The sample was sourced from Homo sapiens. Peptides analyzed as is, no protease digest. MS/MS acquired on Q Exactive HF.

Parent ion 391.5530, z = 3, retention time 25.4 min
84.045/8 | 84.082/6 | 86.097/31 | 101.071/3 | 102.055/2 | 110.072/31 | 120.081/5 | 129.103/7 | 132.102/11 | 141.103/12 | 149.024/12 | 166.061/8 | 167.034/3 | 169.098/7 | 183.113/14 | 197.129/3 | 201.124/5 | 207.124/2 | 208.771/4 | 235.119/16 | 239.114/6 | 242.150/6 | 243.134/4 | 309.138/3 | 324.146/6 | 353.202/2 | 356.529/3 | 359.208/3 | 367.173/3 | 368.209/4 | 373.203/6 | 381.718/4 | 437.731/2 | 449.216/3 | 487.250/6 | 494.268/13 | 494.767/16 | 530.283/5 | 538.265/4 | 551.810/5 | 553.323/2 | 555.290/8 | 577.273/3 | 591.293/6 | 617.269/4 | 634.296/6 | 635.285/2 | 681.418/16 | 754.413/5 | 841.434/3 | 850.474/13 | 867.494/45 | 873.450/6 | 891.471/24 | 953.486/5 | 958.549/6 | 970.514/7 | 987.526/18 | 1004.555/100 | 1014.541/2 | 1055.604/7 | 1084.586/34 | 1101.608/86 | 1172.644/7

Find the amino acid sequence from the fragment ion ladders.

The neutral mass calculated from the precursor m/z 391.5530 and charge 3+ is 1171.637 Da.

Series: y; read from: C-terminus; start: water plus a proton (19.018):
y1 132.102: +113.084 = L/I
y? 553.323: +421.221 = an unread stretch
y? 681.418: +128.095 = K
y? 867.494: +186.076 = W
y? 1004.555: +137.061 = H
y? 1101.608: +97.053 = P
Last y -> MH+ (whole peptide): 71.04 = A

From these steps alone: APHWK{421.221}L. Mass does not tell L from I, so L stands for either.

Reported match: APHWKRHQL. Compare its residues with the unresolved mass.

421.221: RHQ, 421.219 by calculation
Its calculated mass is 1171.636 Da, and the precursor gives 1171.637.

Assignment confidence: very strong, 99%
Peak annotations: 84.05 immonium Q-NH3, 84.08 immonium K-NH3, 86.10 immonium L/I, 101.07 immonium Q, 110.07 immonium H, 132.10 y(1), 141.10 a(2), 169.10 b(2), 207.12 internal PH-CO, 235.12 internal PH, 242.15 y(2)-H2O, 243.13 y(2)-NH3, 324.15 internal HW, 494.27 y(7)-NH3^2, 553.32 y(4), 681.42 y(5), 850.47 y(6)-NH3, 867.49 y(6), 987.53 y(7)-NH3, 1004.56 y(7), 1084.59 y(8)-NH3, 1101.61 y(8), 1172.64 precursor